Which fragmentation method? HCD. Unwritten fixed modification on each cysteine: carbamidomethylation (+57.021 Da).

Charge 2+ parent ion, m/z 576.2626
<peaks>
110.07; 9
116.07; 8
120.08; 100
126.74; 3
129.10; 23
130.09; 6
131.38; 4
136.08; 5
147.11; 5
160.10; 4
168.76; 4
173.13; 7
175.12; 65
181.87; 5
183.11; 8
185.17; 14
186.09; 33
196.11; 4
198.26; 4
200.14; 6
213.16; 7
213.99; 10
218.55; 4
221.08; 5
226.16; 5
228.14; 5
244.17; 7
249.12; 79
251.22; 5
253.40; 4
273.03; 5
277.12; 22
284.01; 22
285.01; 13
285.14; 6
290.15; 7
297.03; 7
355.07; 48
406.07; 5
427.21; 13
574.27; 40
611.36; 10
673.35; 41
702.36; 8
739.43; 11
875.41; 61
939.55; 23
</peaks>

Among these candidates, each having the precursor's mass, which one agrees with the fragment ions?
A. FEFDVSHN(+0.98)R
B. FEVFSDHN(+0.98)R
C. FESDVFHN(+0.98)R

Answer: C (FESDVFHN(+0.98)R).

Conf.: almost certain
Identified fragments: [(110.07, "imm. H"), (120.08, "imm. F"), (175.12, "y1"), (249.12, "a2"), (277.12, "b2"), (285.14, "internal-FH"), (290.15, "y2"), (427.21, "y3"), (574.27, "y4"), (673.35, "y5"), (875.41, "y7")]